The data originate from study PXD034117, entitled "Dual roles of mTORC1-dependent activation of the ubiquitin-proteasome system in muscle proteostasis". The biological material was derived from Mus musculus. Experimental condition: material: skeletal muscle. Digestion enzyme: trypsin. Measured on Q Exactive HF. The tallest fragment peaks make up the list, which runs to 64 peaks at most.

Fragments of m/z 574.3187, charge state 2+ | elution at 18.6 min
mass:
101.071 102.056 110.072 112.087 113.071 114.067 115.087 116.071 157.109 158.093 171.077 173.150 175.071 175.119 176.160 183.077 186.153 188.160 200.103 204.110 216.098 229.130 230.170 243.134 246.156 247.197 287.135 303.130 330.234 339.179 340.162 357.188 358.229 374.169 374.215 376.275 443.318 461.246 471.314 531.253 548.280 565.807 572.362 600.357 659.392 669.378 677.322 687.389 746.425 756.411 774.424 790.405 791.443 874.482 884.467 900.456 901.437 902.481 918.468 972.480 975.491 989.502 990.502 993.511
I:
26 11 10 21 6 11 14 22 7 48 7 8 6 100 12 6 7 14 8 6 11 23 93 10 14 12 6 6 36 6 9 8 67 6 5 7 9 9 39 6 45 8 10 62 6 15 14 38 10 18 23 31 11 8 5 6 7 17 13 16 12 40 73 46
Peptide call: [TMT6plex]-QLESSQAR, probability 99%
Mods: a TMT 6/10/11-plex tag on the N-terminus
Calculated monoisotopic mass: 1146.6196 Da
Mass error: +2.8 ppm
Bonds covered: 7 of 7
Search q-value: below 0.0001
Species: Mus musculus
Stretches of unproven order: none
Labelled peaks:
- 101.07: imm(Q)
- 102.06: imm(E)
- 112.09: imm(R-NH3)
- 157.11: y1-H2O
- 158.09: y1-NH3
- 175.07: int(SS)
- 175.12: y1
- 200.10: int(QA)
- 216.10: int(SQ)
- 229.13: y2-NH3
- 230.17: tag ion
- 243.13: int(LE)
- 246.16: y2
- 287.14: int(SQA)
- 303.13: int(SSQ)
- 330.23: a1
- 357.19: y3-NH3
- 358.23: b1
- 374.17: int(SSQA)
- 374.22: y3
- 443.32: a2
- 461.25: y4
- 471.31: b2
- 531.25: y5-NH3
- 548.28: y5
- 565.81: precursor-NH3++
- 572.36: a3
- 600.36: b3
- 659.39: a4
- 669.38: b4-H2O
- 677.32: y6
- 687.39: b4
- 746.43: a5
- 756.41: b5-H2O
- 774.42: b5
- 790.41: y7
- 874.48: a6
- 884.47: b6-H2O
- 902.48: b6